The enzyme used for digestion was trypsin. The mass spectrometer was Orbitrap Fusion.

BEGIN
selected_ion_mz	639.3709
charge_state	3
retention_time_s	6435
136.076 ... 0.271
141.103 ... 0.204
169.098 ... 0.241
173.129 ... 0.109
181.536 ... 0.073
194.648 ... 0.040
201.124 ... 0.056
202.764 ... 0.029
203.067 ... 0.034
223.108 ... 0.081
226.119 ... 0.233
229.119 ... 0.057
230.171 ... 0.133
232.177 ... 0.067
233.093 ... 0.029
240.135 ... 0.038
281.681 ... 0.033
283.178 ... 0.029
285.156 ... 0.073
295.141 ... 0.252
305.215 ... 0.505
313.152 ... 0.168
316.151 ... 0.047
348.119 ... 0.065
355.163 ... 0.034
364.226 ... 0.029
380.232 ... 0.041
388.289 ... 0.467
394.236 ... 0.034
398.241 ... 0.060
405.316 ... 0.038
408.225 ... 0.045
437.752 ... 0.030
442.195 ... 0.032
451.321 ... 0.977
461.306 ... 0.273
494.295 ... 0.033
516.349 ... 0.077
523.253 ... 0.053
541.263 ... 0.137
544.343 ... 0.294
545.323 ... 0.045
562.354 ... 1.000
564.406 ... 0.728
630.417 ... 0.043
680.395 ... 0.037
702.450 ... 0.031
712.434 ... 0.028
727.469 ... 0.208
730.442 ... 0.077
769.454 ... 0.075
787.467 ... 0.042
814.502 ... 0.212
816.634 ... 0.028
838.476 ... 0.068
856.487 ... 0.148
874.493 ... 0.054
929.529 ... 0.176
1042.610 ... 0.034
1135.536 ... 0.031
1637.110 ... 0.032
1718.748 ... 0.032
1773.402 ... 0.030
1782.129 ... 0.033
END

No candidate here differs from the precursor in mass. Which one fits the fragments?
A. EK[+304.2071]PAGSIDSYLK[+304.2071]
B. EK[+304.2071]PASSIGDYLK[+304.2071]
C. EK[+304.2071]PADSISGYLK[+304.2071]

Best fit: A
b and y ions that find a matching peak: 14 for A, 6 for B and 6 for C.

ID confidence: almost certain, 99%
Ions assigned: 451.32 [y1] | 564.41 [y2] | 727.47 [y3] | 814.50 [y4] | 929.53 [y5] | 1042.61 [y6] | 562.35 [b2] | 281.68 [b2 2+] | 730.44 [b4] | 787.47 [b5] | 394.24 [b5 2+] | 874.49 [b6] | 437.75 [b6 2+] | 494.30 [b7 2+] | 544.34 [b2-H2O] | 545.32 [b2-NH3] | 712.43 [b4-H2O] | 769.45 [b5-H2O] | 856.49 [b6-H2O] | 702.45 [a4] | 141.10 [internal PA-CO] | 169.10 [internal PA] | 173.13 [internal SI-CO] | 201.12 [internal SI] | 203.07 [internal DS] | 226.12 [internal PAG] | 229.12 [internal ID] | 313.15 [internal PAGS] | 316.15 [internal SID] | 541.26 [internal PAGSID] | 136.08 [imm Y] | 305.22 [whole tag]